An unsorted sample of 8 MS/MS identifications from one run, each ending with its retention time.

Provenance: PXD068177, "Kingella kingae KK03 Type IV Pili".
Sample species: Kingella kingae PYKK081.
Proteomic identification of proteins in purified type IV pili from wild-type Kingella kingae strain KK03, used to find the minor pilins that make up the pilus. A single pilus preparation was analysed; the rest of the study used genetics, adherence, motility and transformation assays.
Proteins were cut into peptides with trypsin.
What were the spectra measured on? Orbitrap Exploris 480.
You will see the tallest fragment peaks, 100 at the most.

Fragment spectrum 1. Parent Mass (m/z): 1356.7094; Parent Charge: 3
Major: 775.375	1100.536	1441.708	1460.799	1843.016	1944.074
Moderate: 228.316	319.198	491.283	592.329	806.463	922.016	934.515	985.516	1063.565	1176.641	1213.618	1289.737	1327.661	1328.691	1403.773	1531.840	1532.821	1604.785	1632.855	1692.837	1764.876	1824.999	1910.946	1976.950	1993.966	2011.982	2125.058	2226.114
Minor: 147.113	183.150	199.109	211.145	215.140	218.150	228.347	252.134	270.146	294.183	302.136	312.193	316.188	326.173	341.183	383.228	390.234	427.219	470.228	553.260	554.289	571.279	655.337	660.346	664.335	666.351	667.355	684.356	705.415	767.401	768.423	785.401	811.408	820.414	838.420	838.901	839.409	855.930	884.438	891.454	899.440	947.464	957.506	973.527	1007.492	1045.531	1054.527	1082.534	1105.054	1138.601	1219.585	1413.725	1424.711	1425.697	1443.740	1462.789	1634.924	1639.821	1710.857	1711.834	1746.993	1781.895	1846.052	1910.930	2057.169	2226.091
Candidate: FNERLDPIDINNPTAAETITPLTAGNLLEQTLTTATAK
Match probability: 99%
Labelled peaks:
ion	m/z
y1	147.113
int PI-28	183.150
int PT	199.109
int PI	211.145
int TI	215.140
y2	218.150
int PTA-18	252.134
int PTA	270.146
int ITP-18	294.183
int AET	302.136
int ITP	312.193
int TIT	316.188
y3	319.198
int LDP	326.173
int PTAA	341.183
int PLTA	383.228
y4	390.234
int PTAAE	470.228
y5	491.283
y6	592.329
b11-18^2	655.337
b5	660.346
b11^2	664.335
y7	705.415
b6	775.375
y8	806.463
b14-18^2	811.408
b14^2	820.414
b15^2	855.930
b16^2	891.454
y18^2	922.016
y9	934.515
b17-17^2	947.464
b8	985.516
b19-17^2	1054.527
y10	1063.565
b9-18	1082.534
b9	1100.536
b20-17^2	1105.054
y11	1176.641
b10	1213.618
y12	1289.737
b11	1327.661
y13	1403.773
b12	1441.708
y14	1460.799
y15	1531.840
y16	1632.855
b14	1639.821
b15-18	1692.837
b15	1710.857
b16-17	1764.876
b16	1781.895
y18-18	1824.999
y18	1843.016
b17	1910.930
y19	1944.074
b18-18	1993.966
b18	2011.982
y20	2057.169
b19	2125.058
b20	2226.114
Eluted at 95.7 min

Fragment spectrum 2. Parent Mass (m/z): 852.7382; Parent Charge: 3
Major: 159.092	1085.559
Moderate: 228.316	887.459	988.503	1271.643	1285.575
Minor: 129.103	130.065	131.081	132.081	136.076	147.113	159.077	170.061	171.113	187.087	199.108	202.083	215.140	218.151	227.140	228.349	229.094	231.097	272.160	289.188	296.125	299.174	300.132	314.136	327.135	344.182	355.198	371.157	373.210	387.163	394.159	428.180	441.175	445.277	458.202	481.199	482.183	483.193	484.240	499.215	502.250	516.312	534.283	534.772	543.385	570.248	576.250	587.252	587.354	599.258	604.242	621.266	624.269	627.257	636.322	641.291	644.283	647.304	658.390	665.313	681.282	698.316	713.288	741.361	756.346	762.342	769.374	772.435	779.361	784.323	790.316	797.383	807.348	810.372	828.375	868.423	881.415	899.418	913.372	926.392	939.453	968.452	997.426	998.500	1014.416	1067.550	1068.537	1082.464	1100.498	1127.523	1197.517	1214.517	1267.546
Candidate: SALTEYYASNNAWPTDNAAAGVAAK
Match probability: 99%
Labelled peaks:
ion	m/z
y1-18	129.103
a2	131.081
Y immonium	136.076
y1	147.113
b2	159.077
W immonium	159.092
int VA	171.113
int PT	199.108
int SN	202.083
int LT	215.140
y2	218.151
int NN	229.094
int TE	231.097
b3	272.160
y3	289.188
int PTD-18	296.125
int AAGV	299.174
int NNA	300.132
int PTD	314.136
int YY	327.135
int LTE	344.182
b4-18	355.198
b4	373.210
int ASNN	387.163
int TEY	394.159
int PTDN	428.180
y5	445.277
b5-18	484.240
int PTDNA	499.215
b5	502.250
y6	516.312
y12-18^2	534.283
y12-17^2	534.772
y7	587.354
y13^2	636.322
b6-18	647.304
y8	658.390
b6	665.313
y9	772.435
b7-18	810.372
b7	828.375
b8-18	881.415
y10	887.459
b8	899.418
b9-18	968.452
y11	988.503
y12-18	1067.550
y12-17	1068.537
b10-18	1082.464
y12	1085.559
b10	1100.498
b11-17	1197.517
b11	1214.517
b12-18	1267.546
y13	1271.643
b12	1285.575
Eluted at 79.4 min

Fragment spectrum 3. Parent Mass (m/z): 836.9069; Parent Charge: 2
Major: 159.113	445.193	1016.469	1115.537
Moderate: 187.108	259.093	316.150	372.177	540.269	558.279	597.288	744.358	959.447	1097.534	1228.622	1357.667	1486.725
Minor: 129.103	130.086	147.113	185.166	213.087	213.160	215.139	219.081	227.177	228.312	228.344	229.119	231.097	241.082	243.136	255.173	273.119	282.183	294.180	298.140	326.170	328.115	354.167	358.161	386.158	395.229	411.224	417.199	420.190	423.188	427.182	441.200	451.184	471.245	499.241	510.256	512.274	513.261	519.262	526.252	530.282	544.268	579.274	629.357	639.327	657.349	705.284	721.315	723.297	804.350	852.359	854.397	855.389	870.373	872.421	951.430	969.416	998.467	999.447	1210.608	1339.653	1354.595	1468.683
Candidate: SVEEIVGSQFSDTFK
Match probability: 99%
Labelled peaks:
ion	m/z
y1-18	129.103
y1-17	130.086
y1	147.113
a2	159.113
int IV-28	185.166
b2	187.108
int IV	213.160
int EI-28	215.139
int VE	229.119
int EE-28	231.097
int EE-18	241.082
int EI	243.136
int EE	259.093
int GSQ	273.119
y2	294.180
b3-18	298.140
b3	316.150
int EEI-18	354.167
int VEE	358.161
int EEI	372.177
y3	395.229
a4	417.199
int GSQF	420.190
b4-18	427.182
b4	445.193
int FSDT	451.184
int VEEI	471.245
y4	510.256
a5	530.282
b5-18	540.269
b5	558.279
y5-18	579.274
y5	597.288
b6	657.349
y6	744.358
y7-17	855.389
y7	872.421
y8	959.447
y9-18	998.467
y9-17	999.447
y9	1016.469
y10-18	1097.534
y10	1115.537
y11-18	1210.608
y11	1228.622
y12-18	1339.653
y12	1357.667
Eluted at 82.3 min

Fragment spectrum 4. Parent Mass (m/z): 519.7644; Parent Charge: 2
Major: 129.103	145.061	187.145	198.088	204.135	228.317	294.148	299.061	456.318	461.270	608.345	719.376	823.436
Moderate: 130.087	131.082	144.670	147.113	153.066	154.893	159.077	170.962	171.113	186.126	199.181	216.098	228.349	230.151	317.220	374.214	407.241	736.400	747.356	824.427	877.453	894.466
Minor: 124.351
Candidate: GSASQFGSLGK
Match probability: 99%
Labelled peaks:
ion	m/z
y1-18	129.103
y1-17	130.087
int SA-28	131.082
b2	145.061
y1	147.113
int SA	159.077
int LG	171.113
y2-18	186.126
b3-18	198.088
y2	204.135
b3	216.098
y3	317.220
y5	461.270
y6	608.345
y7-17	719.376
y7	736.400
y8	823.436
y9-17	877.453
y9	894.466
Eluted at 41.1 min

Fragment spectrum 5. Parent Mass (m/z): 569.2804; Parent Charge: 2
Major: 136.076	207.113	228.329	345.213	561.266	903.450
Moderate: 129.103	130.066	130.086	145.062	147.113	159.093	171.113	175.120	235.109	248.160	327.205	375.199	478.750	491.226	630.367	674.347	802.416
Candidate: YATQLADAER
Match probability: 99%
Labelled peaks:
ion	m/z
Y immonium	136.076
y1	175.120
a2	207.113
b2	235.109
y3	375.199
y9-18^2	478.750
y5	561.266
y6	674.347
y7	802.416
y8	903.450
Eluted at 40.2 min

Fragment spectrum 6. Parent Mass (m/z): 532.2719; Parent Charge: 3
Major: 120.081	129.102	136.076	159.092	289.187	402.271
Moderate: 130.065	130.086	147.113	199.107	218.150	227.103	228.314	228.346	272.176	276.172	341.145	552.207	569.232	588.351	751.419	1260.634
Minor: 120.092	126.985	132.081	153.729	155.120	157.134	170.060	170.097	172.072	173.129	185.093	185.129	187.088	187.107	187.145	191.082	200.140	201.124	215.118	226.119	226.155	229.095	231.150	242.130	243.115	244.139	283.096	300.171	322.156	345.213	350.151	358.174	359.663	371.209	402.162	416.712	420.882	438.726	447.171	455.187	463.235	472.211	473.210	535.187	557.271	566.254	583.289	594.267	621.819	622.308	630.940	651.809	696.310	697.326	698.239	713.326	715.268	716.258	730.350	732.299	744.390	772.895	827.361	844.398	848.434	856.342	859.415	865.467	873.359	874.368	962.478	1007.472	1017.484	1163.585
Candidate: FKPENNNYWLAAK
Match probability: 99%
Labelled peaks:
ion	m/z
F immonium	120.081
y1-18	129.102
y1-17	130.086
Y immonium	136.076
y1	147.113
int LA-28	157.134
W immonium	159.092
int LA	185.129
int PE-28	199.107
y2-18	200.140
y2-17	201.124
y2	218.150
int KP	226.155
int PE	227.103
int NN	229.095
int WL-28	272.176
b2	276.172
y3	289.187
int WL	300.171
int YW-28	322.156
int PEN	341.145
int YW	350.151
int WLA	371.209
y4	402.271
int PENN	455.187
int YWL	463.235
int PENNN	569.232
y5	588.351
y11-17^2	651.809
b6-17	713.326
b6	730.350
int PENNNY	732.299
y6	751.419
b7-17	827.361
b7	844.398
y7-17	848.434
y7	865.467
y8-17	962.478
b8	1007.472
Eluted at 58.2 min

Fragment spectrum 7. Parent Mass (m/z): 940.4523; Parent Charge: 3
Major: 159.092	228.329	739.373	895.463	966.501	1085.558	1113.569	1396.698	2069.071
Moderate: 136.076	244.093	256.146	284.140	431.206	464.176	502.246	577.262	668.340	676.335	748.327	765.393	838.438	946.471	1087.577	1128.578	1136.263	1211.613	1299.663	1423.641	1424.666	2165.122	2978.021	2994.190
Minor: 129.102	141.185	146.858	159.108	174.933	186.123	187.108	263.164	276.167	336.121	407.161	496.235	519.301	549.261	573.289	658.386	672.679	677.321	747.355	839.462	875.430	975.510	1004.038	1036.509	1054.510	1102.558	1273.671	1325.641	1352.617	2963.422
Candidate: DGYQIVAQAGYDAAPWFAGVAYQTTR
Match probability: 99%
Labelled peaks:
ion	m/z
Y immonium	136.076
W immonium	159.092
int PW-28	256.146
y2	276.167
int PW	284.140
b3	336.121
int PWF	431.206
b4	464.176
int APWF	502.246
b5	577.262
y5	668.340
b6	676.335
y6	739.373
b7	747.355
y7	838.438
b8	875.430
y8	895.463
b9	946.471
y9	966.501
y10	1113.569
y11	1299.663
b13	1352.617
y12	1396.698
b14	1423.641
Eluted at 96.3 min

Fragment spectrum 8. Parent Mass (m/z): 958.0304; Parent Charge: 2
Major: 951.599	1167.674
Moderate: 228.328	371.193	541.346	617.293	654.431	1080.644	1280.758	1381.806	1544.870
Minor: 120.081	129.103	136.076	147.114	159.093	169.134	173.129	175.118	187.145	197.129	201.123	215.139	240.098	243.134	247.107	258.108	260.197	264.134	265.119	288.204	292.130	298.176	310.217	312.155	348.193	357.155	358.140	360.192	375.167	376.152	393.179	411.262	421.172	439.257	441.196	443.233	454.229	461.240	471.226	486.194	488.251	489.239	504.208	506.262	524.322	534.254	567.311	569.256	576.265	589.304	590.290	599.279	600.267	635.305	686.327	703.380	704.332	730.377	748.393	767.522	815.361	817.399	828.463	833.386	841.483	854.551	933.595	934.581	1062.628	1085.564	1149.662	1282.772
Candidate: IEQYTISEPSIIPGVLR
Match probability: 99%
Labelled peaks:
ion	m/z
Y immonium	136.076
int IS-28	173.129
y1	175.118
int IS	201.123
a2	215.139
int EQ-18	240.098
b2	243.134
int YT-18	247.107
int EQ	258.108
int QY-28	264.134
int YT	265.119
y2	288.204
int QY	292.130
int PSI	298.176
b3	371.193
int QYT-18	375.167
int QYT	393.179
int PSII	411.262
int EQY	421.172
a4	506.262
y5-17	524.322
b4	534.254
y5	541.346
b5-18	617.293
b5	635.305
y6	654.431
b6-18	730.377
b6	748.393
y7	767.522
y8	854.551
y9-18	933.595
y9-17	934.581
y9	951.599
y10-18	1062.628
y10	1080.644
y11-18	1149.662
y11	1167.674
y12	1280.758
y13	1381.806
y14	1544.870
Eluted at 88.2 min